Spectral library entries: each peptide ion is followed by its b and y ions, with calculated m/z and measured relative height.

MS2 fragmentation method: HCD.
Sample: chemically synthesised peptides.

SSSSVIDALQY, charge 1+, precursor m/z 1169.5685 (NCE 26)
747.352 100 <b8>
860.436 81 <b9>
988.495 45 <b10>
676.315 32 <b7>
448.204 32 <b5>
561.288 29 <b6>
310.140 21 <y2>
722.372 20 <y6>
609.288 9 <y5>
423.224 8 <y3>
494.261 4 <y4>
349.135 4 <b4>
821.440 2 <y7>
995.504 2 <y9>

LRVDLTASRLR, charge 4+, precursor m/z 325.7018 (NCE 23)
352.214 100 <y6^2+>
301.690 52 <y5^2+>
484.288 34 <b4>
396.239 25 <y10^3+>
408.756 22 <y7^2+>
242.648 9 <b4^2+>
466.270 8 <y8^2+>
270.192 8 <b2>
597.372 5 <b5>
266.172 5 <y4^2+>
175.119 5 <y1>
369.261 4 <b3>
344.205 3 <y9^3+>
235.145 2 <y6^3+>
515.804 2 <y9^2+>
349.713 1 <b6^2+>
506.799 1 <b9^2+>
272.840 1 <y7^3+>
135.600 1 <b2^2+>
288.203 1 <y2>
531.336 1 <y4>
299.190 1 <b5^2+>
201.463 1 <y5^3+>
338.201 1 <b9^3+>
602.373 1 <y5>
222.656 1 <y3^2+>
375.896 1 <b10^3+>
444.304 1 <y3>

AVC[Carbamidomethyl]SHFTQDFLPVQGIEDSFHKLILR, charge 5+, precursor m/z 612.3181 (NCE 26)
714.404 100 <y12^2+>
778.433 56 <y13^2+>
584.665 43 <y15^3+>
876.494 39 <y15^2+>
597.256 31 <b10^2+>
629.351 30 <y10^2+>
653.798 30 <b11^2+>
523.722 24 <b9^2+>
171.113 17 <b2>
827.967 14 <y14^2+>
685.893 13 <y11^2+>
564.830 13 <y9^2+>
1046.436 10 <b9>
1193.504 10 <b10>
1306.589 9 <b11>
175.119 9 <y1>
519.291 9 <y13^3+>
702.324 6 <b12^2+>
507.316 4 <y8^2+>
466.208 4 <b8^2+>
622.360 4 <y16^3+>
476.605 4 <y12^3+>
288.203 3 <y2>

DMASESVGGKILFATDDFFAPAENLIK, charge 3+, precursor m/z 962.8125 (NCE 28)
784.456 100 <y7>
855.493 49 <y8>
1002.562 37 <y9>
963.006 31 <y17^2+>
247.075 24 <b2>
318.112 16 <b3>
1188.593 16 <b12>
1264.657 15 <y11>
1075.509 14 <b11>
487.324 11 <y4>
392.732 11 <y7^2+>
616.366 10 <y5>
1149.630 8 <y10>
1335.661 8 <b13>
147.113 8 <y1>
1480.732 8 <y13>
1133.609 7 <y21^2+>
621.218 7 <b6>
260.197 7 <y2>

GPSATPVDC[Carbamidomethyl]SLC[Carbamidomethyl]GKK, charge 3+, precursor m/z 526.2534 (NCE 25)
711.839 100 <y13^2+>
582.281 66 <y10^2+>
632.805 46 <y11^2+>
668.323 27 <y12^2+>
155.081 21 <b2>
242.114 8 <b3>
426.707 6 <y7^2+>
414.198 5 <b5>
313.151 4 <b4>
1163.555 4 <y10>
967.434 4 <y8>
852.407 3 <y7>
484.220 3 <y8^2+>
492.260 3 <y4>
692.376 3 <y6>
147.113 3 <y1>
511.251 2 <b6>
725.346 2 <b8>
605.344 2 <y5>
332.229 2 <y3>
533.755 1 <y9^2+>
1066.502 1 <y9>
760.366 1 <y14^2+>
610.320 1 <b7>
275.208 1 <y2>
303.176 1 <y5^2+>

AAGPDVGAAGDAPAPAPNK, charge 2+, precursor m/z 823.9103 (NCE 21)
1136.569 100 <y13>
752.873 78 <y17^2+>
511.251 59 <b6>
724.362 42 <y16^2+>
937.474 40 <y10>
526.298 36 <y5>
358.208 35 <y3>
1008.511 33 <y11>
694.388 26 <y7>
710.347 23 <b9>
639.310 20 <b8>
1289.612 20 <b16>
765.425 19 <y8>
1079.548 17 <y12>
953.432 16 <b12>
1121.522 16 <b14>
568.273 15 <b7>
1235.638 14 <y14>
412.183 14 <b5>
788.392 13 <y18^2+>
882.395 11 <b11>
880.452 6 <y9>
767.368 3 <b10>
147.113 3 <y1>
597.336 2 <y6>

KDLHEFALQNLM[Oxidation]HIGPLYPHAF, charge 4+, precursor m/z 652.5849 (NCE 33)
166.086 100 <y1>
471.235 61 <y4>
471.245 61 <y12^3+>
421.214 35 <b7^2+>
841.420 21 <b7>
374.182 21 <y3>
385.695 20 <b6^2+>
312.161 20 <b5^2+>
901.457 18 <y8>
623.315 17 <b5>
494.272 17 <b4>
477.756 14 <b8^2+>
237.123 12 <y2>
634.298 11 <y5>
598.807 10 <b10^2+>
541.785 10 <b9^2+>
770.383 9 <b6>
844.435 9 <y7>
954.504 9 <b8>
763.385 7 <y13^2+>
797.396 7 <b13^2+>
576.303 7 <y10^2+>
882.448 7 <b15^2+>
655.349 7 <b11^2+>
827.414 7 <y14^2+>
706.363 6 <y12^2+>
422.721 6 <y7^2+>
1014.541 5 <y9>
247.640 5 <b4^2+>
244.129 5 <b2>
649.821 4 <y11^2+>
747.382 4 <y6>
588.635 4 <b15^3+>
919.475 4 <y16^2+>
357.213 4 <b3>
987.517 4 <b17^2+>
1151.600 3 <y10>
451.232 3 <y8^2+>
236.121 3 <y4^2+>
569.628 2 <b14^3+>

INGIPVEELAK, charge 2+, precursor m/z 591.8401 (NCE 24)
785.440 100 <y7>
285.156 32 <b3>
398.240 15 <b4>
955.546 13 <y9>
228.134 10 <b2>
393.224 5 <y7^2+>
1069.589 4 <y10>
898.524 2 <y8>
589.319 1 <y5>
688.388 1 <y6>
460.277 1 <y4>
449.766 1 <y8^2+>
147.113 1 <y1>
331.234 1 <y3>
218.150 1 <y2>
535.298 1 <y10^2+>
478.277 1 <y9^2+>
594.361 1 <b6>
1036.567 1 <b10>
965.530 1 <b9>
495.293 1 <b5>

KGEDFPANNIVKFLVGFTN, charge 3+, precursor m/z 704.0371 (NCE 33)
133.061 100 <y1>
234.108 65 <y2>
577.262 30 <b5>
973.437 25 <b9>
1185.590 21 <b11>
730.880 20 <b13^2+>
1086.521 18 <b10>
430.193 15 <b4>
859.394 14 <b8>
745.352 13 <b7>
787.422 12 <b14^2+>
487.222 12 <b9^2+>
543.764 6 <b10^2+>
1024.583 6 <y9>
836.956 5 <b15^2+>
925.514 5 <y8>
315.166 4 <b3>
186.124 4 <b2>
674.314 3 <b6>

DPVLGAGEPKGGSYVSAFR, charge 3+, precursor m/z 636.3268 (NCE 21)
741.870 100 <y15^2+>
798.412 50 <y16^2+>
312.155 31 <b3>
425.239 22 <b4>
677.841 15 <y13^2+>
847.947 12 <y17^2+>
713.360 11 <y14^2+>
584.809 9 <y11^2+>
213.087 6 <b2>
553.298 6 <b6>
583.296 5 <b13^2+>
482.261 4 <b5>
739.362 3 <b8>
480.257 3 <y4>
714.362 2 <b15^2+>
610.320 2 <b7>
579.325 2 <y5>
649.330 2 <y12^2+>
943.463 1 <y9>
664.828 1 <b14^2+>
866.931 1 <b18^2+>
536.283 1 <y10^2+>

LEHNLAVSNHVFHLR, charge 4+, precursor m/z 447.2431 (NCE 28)
554.804 100 <y9^2+>
505.270 86 <y8^2+>
572.330 46 <y4>
590.323 41 <y10^2+>
494.236 26 <b4>
678.357 26 <b6>
607.320 24 <b5>
671.399 23 <y5>
515.280 22 <y13^3+>
404.732 22 <y6^2+>
558.294 16 <y14^3+>
461.754 14 <y7^2+>
175.119 12 <y1>
425.262 11 <y3>
370.205 10 <y9^3+>
304.164 10 <b5^2+>
380.193 7 <b3>
703.886 7 <y12^2+>
337.182 7 <y8^3+>
288.203 5 <y2>
777.425 5 <b7>
339.682 4 <b6^2+>